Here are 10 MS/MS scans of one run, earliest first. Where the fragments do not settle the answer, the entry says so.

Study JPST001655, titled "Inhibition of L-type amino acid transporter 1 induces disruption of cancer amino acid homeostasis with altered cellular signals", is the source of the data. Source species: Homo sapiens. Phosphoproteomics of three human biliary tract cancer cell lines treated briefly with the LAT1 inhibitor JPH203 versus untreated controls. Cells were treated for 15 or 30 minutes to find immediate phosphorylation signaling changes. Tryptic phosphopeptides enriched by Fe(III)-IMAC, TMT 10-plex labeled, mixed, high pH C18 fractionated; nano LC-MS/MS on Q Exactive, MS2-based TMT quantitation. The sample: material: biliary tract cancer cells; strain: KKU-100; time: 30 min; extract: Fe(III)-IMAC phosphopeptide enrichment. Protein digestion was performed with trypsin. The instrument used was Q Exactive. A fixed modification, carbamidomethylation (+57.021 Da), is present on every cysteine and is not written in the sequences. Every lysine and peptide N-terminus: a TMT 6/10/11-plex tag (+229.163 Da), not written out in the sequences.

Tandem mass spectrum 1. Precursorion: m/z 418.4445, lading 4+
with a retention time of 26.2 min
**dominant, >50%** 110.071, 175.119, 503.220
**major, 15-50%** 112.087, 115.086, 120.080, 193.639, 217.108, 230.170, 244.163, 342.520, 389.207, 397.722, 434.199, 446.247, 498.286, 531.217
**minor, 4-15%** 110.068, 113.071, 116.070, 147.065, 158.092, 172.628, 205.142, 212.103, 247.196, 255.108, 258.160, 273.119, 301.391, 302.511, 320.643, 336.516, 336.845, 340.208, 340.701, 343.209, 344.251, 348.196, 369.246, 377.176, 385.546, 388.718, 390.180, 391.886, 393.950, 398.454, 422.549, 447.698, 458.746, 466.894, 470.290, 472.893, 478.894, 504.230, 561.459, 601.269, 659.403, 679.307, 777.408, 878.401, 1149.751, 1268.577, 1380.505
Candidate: REFDRHS(+79.97)GSDR - very strong, 99%
Fragment matches: 175.119: y1, 377.176: y3, 434.199: y4, 193.639: b1^2, 258.160: b2^2, 777.408: b4, 389.207: b4^2, 158.092: y1-NH3, 273.119: y2-NH3, 503.220: y5-H3PO4, 320.643: y6-H3PO4^2, 498.286: b2-NH3, 458.746: b5-NH3^2, 393.950: prec-H3PO4^4, 110.071: H immonium, 112.087: R-NH3 immonium, 120.080: F immonium, 230.170: cleaved tag

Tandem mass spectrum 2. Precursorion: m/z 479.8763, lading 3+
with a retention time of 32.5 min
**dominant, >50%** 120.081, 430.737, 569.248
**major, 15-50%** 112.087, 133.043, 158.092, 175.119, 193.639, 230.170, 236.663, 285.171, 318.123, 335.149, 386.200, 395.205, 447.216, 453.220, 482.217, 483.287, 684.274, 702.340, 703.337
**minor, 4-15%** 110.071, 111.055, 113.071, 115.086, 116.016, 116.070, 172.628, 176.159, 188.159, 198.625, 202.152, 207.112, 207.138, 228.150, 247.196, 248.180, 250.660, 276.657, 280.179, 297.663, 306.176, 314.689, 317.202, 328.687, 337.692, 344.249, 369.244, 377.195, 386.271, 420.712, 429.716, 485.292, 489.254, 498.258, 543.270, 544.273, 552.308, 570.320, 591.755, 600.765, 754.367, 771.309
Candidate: RNS(+79.97)SDSFCR - strong, 90%; or RNSS(+79.97)DSFCR - very weak, 10%
Fragment matches for the leading candidate: 175.119: y1, 335.149: y2, 482.217: y3, 569.248: y4, 684.274: y5, 771.309: y6, 386.271: b1, 193.639: b1^2, 250.660: b2^2, 158.092: y1-NH3, 318.123: y2-NH3, 483.287: b2-NH3, 285.171: b3-H3PO4^2, 328.687: b4-H3PO4^2, 386.200: b5-H3PO4^2, 429.716: b6-H3PO4^2, 447.216: prec-H3PO4^3, 112.087: R-NH3 immonium, 120.081: F immonium, 133.043: C(cam) immonium, 230.170: cleaved tag

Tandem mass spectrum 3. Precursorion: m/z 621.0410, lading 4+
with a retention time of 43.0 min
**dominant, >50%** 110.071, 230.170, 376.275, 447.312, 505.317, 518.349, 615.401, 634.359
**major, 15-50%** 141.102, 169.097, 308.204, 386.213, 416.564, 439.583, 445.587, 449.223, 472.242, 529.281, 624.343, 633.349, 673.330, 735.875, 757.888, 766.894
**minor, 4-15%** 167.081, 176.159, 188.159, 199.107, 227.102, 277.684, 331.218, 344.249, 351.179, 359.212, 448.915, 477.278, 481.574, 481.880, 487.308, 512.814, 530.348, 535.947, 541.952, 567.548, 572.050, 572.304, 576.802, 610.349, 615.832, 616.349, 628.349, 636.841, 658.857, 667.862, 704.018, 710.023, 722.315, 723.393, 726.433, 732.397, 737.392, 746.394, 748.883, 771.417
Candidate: ET(+79.97)SVS(+79.97)KEDTDHEEK - very weak, 35%; or ETS(+79.97)VS(+79.97)KEDTDHEEK - very weak, 35%; or ETS(+79.97)VSKEDT(+79.97)DHEEK - very weak, 15%; or ET(+79.97)SVSKEDT(+79.97)DHEEK - very weak, 10%
Fragment matches for the leading candidate: 376.275: y1, 505.317: y2, 634.359: y3, 771.417: y4, 386.213: y4^2, 359.212: b1, 487.308: y2-H2O, 616.349: y3-H2O, 529.281: b3-H3PO4, 628.349: b4-H3PO4, 576.802: b6-H3PO4^2, 331.218: a1, 110.071: H immonium, 230.170: cleaved tag

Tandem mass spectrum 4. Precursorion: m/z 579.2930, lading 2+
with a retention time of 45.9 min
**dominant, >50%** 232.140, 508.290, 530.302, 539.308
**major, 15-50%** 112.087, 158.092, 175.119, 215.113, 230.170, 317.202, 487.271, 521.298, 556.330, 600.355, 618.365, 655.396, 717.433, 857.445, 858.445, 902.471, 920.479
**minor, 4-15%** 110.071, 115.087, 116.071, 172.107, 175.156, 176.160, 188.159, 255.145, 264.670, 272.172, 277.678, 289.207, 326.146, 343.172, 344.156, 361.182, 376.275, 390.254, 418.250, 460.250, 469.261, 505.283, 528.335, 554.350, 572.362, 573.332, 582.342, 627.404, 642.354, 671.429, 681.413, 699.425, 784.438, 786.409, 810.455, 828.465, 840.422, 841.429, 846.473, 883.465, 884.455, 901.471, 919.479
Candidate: STS(+79.97)LVEGR - very strong, 99%
Fragment matches: 175.119: y1, 232.140: y2, 361.182: y3, 460.250: y4, 573.332: y5, 317.202: b1, 418.250: b2, 158.092: y1-NH3, 215.113: y2-NH3, 343.172: y3-H2O, 344.156: y3-NH3, 642.354: y6-H3PO4, 487.271: b3-H3PO4, 600.355: b4-H3PO4, 699.425: b5-H3PO4, 828.465: b6-H3PO4, 289.207: a1, 390.254: a2, 530.302: prec-H3PO4^2, 112.087: R-NH3 immonium, 230.170: cleaved tag

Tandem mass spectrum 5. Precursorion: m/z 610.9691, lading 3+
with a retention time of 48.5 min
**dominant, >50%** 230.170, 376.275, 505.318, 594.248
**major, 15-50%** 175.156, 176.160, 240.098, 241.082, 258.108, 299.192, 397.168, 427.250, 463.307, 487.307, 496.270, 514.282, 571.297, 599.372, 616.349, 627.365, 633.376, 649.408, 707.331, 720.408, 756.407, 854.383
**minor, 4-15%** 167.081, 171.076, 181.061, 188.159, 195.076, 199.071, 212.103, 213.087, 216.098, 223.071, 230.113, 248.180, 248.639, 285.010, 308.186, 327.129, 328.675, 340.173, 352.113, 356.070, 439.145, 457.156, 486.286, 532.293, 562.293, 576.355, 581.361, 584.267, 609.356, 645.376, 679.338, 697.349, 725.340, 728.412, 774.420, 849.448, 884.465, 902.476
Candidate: S(+79.97)QSIEQESQEK - very strong, 99%
Fragment matches: 376.275: y1, 505.318: y2, 633.376: y3, 720.408: y4, 849.448: y5, 397.168: b1, 725.340: b4, 854.383: b5, 487.307: y2-H2O, 616.349: y3-NH3, 308.186: y3-H2O^2, 427.250: b2-H3PO4, 514.282: b3-H3PO4, 594.248: b3-H2O, 627.365: b4-H3PO4, 707.331: b4-H2O, 756.407: b5-H3PO4, 884.465: b6-H3PO4, 584.267: a3, 697.349: a4, 216.098: int QS, 230.113: int EQ-CO, 240.098: int EQ-H2O, 258.108: int EQ, 230.170: cleaved tag

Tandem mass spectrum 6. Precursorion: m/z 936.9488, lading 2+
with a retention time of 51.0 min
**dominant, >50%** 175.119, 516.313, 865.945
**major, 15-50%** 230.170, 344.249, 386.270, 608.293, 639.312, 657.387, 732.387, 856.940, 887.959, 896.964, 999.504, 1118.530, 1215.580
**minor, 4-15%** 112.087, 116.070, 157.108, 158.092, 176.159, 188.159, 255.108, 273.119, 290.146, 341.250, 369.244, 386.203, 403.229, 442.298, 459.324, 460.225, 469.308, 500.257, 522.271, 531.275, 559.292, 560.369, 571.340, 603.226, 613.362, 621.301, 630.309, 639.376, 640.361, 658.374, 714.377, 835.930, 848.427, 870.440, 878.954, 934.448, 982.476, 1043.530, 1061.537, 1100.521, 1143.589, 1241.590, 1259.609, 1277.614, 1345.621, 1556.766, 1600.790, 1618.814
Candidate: RTTS(+79.97)PSSDTDLLDR - strong, 95%
Fragment matches: 175.119: y1, 290.146: y2, 403.229: y3, 516.313: y4, 732.387: y6, 934.448: y8, 1118.530: y10, 386.270: b1, 157.108: y1-H2O, 158.092: y1-NH3, 273.119: y2-NH3, 386.203: y3-NH3, 714.377: y6-H2O, 1100.521: y10-H2O, 469.308: b2-H2O, 571.340: b3-NH3, 657.387: b4-H3PO4, 1043.530: b8-H3PO4, 522.271: b8-H3PO4^2, 1259.609: b10-H3PO4, 630.309: b10-H3PO4^2, 1600.790: b13-H3PO4, 459.324: a2, 560.369: a3, 887.959: prec-H3PO4^2, 603.226: int PSSDTD, 112.087: R-NH3 immonium, 230.170: cleaved tag

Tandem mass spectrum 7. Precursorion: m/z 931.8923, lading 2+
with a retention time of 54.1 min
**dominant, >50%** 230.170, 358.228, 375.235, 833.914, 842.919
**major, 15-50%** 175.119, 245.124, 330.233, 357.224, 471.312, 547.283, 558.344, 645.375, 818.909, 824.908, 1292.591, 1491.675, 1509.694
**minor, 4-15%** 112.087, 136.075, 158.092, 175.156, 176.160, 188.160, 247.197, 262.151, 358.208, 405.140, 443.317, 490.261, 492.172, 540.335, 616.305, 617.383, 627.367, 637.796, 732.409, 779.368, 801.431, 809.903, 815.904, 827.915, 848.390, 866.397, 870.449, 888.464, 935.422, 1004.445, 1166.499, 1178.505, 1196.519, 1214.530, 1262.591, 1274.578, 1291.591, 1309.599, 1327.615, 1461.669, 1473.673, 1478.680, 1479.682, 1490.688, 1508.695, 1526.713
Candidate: QLSSSS(+79.97)SYS(+79.97)GDISR - strong, 90%
Fragment matches: 175.119: y1, 262.151: y2, 375.235: y3, 490.261: y4, 547.283: y5, 358.228: b1, 471.312: b2, 558.344: b3, 645.375: b4, 732.409: b5, 158.092: y1-NH3, 245.124: y2-NH3, 357.224: y3-H2O, 358.208: y3-NH3, 616.305: y6-H3PO4, 779.368: y7-H3PO4, 866.397: y8-H3PO4, 540.335: b3-H2O, 627.367: b4-H2O, 801.431: b6-H3PO4, 888.464: b7-H3PO4, 330.233: a1, 443.317: a2, 617.383: a4, 112.087: R-NH3 immonium, 136.075: Y immonium, 230.170: cleaved tag

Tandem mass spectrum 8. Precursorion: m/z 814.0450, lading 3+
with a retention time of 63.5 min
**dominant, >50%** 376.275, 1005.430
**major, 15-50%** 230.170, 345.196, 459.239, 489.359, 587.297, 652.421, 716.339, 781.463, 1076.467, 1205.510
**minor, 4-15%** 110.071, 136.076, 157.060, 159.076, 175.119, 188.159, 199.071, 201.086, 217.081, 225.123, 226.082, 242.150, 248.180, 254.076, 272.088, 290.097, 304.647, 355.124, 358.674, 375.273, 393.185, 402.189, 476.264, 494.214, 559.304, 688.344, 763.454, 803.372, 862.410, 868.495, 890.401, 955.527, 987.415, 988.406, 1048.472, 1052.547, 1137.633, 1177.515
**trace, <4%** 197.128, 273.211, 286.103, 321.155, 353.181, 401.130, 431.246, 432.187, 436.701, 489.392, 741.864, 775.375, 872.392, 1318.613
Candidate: DNQESSDAELS(+79.97)SSEYIK - strong, 95%
Fragment matches: 376.275: y1, 489.359: y2, 652.421: y3, 781.463: y4, 868.495: y5, 955.527: y6, 1048.472: y16^2, 345.196: b1, 459.239: b2, 587.297: b3, 716.339: b4, 803.372: b5, 890.401: b6, 1005.430: b7, 1076.467: b8, 1205.510: b9, 763.454: y4-H2O, 1137.633: y8-H3PO4, 872.392: b6-H2O, 987.415: b7-H2O, 988.406: b7-NH3, 431.246: a2, 559.304: a3, 688.344: a4, 775.375: a5, 862.410: a6, 1177.515: a9, 199.071: int ES-H2O, 201.086: int AE, 217.081: int ES, 272.088: int SSD-H2O, 290.097: int SSD, 136.076: Y immonium, 230.170: cleaved tag

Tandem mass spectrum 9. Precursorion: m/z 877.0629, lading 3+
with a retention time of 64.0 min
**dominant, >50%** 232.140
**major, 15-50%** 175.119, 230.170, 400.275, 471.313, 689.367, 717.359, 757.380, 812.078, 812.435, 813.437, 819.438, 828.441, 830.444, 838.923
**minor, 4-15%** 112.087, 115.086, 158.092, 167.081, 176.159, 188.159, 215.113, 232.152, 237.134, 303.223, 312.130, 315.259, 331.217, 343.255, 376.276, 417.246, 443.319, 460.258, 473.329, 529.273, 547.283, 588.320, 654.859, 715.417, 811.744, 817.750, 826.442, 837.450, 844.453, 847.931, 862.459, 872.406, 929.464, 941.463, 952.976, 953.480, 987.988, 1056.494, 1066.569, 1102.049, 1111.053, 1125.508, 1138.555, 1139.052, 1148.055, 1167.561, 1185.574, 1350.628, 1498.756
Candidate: TEQELPRPQS(+79.97)PSDLDS(+79.97)LDGR - very strong, 99%
Fragment matches: 175.119: y1, 232.140: y2, 331.217: b1, 460.258: b2, 588.320: b3, 717.359: b4, 830.444: b5, 654.859: b9^2, 158.092: y1-NH3, 215.113: y2-NH3, 529.273: y5-H3PO4, 757.380: y7-H3PO4, 872.406: y8-H3PO4, 1056.494: y10-H3PO4, 812.435: b5-H2O, 1066.569: b7-NH3, 689.367: b10-H3PO4^2, 838.923: b13-H3PO4^2, 952.976: b15-H3PO4^2, 303.223: a1, 112.087: R-NH3 immonium, 230.170: cleaved tag, 813.437: b5-H2O iso1, 953.480: b15-H3PO4^2 iso1

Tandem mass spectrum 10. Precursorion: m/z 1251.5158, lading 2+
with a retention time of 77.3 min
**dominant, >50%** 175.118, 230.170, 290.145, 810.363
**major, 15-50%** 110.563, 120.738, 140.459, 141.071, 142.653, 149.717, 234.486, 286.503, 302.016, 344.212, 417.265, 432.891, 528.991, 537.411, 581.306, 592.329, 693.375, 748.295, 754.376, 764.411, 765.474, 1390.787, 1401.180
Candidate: NTFTAWS(+79.97)DEESDYEIDDR - weak, 60%; or NTFTAWSDEES(+79.97)DYEIDDR - very weak, 30%
Fragment matches for the leading candidate: 175.118: y1, 290.145: y2, 810.363: y6, 344.212: b1, 592.329: b3, 693.375: b4, 764.411: b5, 417.265: a2, 230.170: cleaved tag